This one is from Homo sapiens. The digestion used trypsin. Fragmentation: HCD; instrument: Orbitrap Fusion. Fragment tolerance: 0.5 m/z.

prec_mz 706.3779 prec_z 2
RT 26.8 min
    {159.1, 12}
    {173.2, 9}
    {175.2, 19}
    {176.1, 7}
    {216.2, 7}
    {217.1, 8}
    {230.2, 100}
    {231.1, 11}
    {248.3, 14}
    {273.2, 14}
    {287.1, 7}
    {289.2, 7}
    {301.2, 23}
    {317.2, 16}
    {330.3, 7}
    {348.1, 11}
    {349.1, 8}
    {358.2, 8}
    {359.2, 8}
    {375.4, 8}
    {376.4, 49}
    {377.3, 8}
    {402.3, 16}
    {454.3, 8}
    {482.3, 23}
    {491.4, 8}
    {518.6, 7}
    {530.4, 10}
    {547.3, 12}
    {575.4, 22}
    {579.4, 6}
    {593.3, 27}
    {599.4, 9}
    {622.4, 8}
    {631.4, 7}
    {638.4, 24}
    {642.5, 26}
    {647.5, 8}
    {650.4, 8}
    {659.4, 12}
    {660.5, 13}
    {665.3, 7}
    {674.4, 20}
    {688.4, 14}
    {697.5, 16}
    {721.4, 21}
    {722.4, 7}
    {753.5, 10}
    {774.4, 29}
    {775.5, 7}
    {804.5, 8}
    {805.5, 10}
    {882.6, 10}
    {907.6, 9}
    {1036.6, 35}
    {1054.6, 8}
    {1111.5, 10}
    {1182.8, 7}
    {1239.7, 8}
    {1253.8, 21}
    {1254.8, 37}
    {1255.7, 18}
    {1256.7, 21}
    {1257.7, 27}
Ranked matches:
1) [TMT6plex]-ATQEDFDK[TMT6plex]	99%
Bond coverage: 7 of 7 | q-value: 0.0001 | Protein: Engulfment and cell motility protein 3 (ELMO3, Q96BJ8) | Neutral mass: 1410.741 Da | Order not shown by the fragments: none
Assigned peaks:
y1 376.4
y2 491.4
y3 638.4
y4 753.5
y5 882.6
y7 1111.5
b1 301.2
b2 402.3
b3 530.4
b4 659.4
b5 774.4
b7 1036.6
y1-H2O 358.2
a1 273.2
a4 631.4
p-H2O^2 697.5
b5 isotope 775.5